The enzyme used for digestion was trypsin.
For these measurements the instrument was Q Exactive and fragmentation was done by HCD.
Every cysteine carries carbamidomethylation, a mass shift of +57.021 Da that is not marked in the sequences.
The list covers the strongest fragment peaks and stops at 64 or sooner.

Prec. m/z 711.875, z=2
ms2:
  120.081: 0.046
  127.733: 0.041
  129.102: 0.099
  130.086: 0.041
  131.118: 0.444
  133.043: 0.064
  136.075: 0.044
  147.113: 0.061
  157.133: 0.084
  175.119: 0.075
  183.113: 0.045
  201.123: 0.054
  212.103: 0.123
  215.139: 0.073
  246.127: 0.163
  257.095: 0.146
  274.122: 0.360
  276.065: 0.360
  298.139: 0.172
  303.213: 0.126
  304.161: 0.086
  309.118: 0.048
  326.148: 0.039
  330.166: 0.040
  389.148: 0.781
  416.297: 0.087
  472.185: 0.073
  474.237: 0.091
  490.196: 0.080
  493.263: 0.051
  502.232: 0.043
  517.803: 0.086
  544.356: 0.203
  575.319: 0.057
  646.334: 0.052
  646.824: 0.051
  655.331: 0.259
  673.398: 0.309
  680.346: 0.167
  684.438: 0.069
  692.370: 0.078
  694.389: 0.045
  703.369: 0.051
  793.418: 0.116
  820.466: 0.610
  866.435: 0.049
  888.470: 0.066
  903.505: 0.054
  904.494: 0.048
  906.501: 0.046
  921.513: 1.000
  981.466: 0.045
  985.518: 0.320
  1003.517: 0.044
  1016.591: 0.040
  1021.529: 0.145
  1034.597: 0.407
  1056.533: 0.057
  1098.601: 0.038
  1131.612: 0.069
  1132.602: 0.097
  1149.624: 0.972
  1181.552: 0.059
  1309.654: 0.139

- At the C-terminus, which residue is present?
  Lysine, written K.

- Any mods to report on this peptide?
  No, none to report.

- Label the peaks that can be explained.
  147.113 [y1]; 303.213 [y2]; 416.297 [y3]; 544.356 [y4]; 673.398 [y5]; 820.466 [y6]; 921.513 [y7]; 1034.597 [y8]; 517.803 [y8++]; 1149.624 [y9]; 575.319 [y9++]; 1309.654 [y10]; 655.331 [y10++]; 274.122 [b2]; 389.148 [b3]; 502.232 [b4]; 129.102 [y1-H2O]; 130.086 [y1-NH3]; 903.505 [y7-H2O]; 904.494 [y7-NH3]; 1016.591 [y8-H2O]; 1131.612 [y9-H2O]; 1132.602 [y9-NH3]; 646.824 [y10-NH3++]; 246.127 [a2]; 474.237 [a4]; 215.139 [internal LT]; 276.065 [internal CD]; 330.166 [internal DLT]; 490.196 [internal CDLT]; 120.081 [F immonium]; 133.043 [C(cam) immonium]

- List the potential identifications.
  {"LCDLTFEQIRK": 0.99}

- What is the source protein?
  Glycerophosphodiester phosphodiesterase 1 (GDE1, Q9NZC3), residues 126 to 136.

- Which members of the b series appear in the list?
  b2, b3 and b4.